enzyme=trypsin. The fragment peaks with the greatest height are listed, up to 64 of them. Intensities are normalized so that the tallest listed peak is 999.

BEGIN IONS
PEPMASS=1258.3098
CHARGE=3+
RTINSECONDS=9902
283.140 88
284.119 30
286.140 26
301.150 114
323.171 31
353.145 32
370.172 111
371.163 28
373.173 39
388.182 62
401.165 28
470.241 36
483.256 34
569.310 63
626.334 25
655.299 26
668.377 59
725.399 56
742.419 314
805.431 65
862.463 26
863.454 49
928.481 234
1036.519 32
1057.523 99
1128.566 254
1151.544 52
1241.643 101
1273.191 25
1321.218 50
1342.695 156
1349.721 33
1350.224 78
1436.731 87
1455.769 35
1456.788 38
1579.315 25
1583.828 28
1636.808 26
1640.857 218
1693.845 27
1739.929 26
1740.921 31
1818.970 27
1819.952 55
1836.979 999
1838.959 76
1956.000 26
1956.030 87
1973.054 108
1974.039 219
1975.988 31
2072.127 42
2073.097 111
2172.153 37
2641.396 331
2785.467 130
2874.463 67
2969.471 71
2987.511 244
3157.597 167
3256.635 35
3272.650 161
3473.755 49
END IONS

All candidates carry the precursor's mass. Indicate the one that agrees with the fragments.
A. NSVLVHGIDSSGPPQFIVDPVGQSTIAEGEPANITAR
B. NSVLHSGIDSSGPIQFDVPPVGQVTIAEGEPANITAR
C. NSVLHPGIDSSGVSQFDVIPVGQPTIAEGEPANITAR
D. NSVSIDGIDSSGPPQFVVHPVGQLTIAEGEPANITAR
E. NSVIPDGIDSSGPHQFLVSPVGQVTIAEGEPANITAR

D

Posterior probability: 0.99
Marked peaks: 283.140 -> b_3-H2O, 284.119 -> b_3-NH3, 286.140 -> IDG internal, 301.150 -> b_3, 323.171 -> PPQ internal, 370.172 -> b_4-H2O, 373.173 -> SIDG internal, 388.182 -> b_4, 401.165 -> DGID internal, 470.241 -> PPQF internal, 483.256 -> b_5-H2O, 569.310 -> PPQFV internal, 655.299 -> b_7-H2O, 668.377 -> PPQFVV internal, 725.399 -> y_7-NH3, 742.419 -> y_7, 928.481 -> y_9, 1057.523 -> y_10, 1128.566 -> y_11, 1241.643 -> y_12, 1321.218 -> y_25²⁺, 1342.695 -> y_13, 1349.721 -> y_26²⁺, 1350.224 -> y_26²⁺ 13C, 1436.731 -> y_28²⁺, 1455.769 -> y_14, 1579.315 -> y_31²⁺, 1583.828 -> y_15, 1636.808 -> y_32²⁺, 1640.857 -> y_16, 1739.929 -> y_17, 1740.921 -> y_17 13C, 1818.970 -> y_18-H2O, 1819.952 -> y_18-NH3, 1836.979 -> y_18, 1956.030 -> y_19-H2O, 1974.039 -> y_19, 2073.097 -> y_20, 2172.153 -> y_21, 2641.396 -> y_25, 2785.467 -> y_27, 2969.471 -> y_29-H2O, 2987.511 -> y_29, 3157.597 -> y_31, 3272.650 -> y_32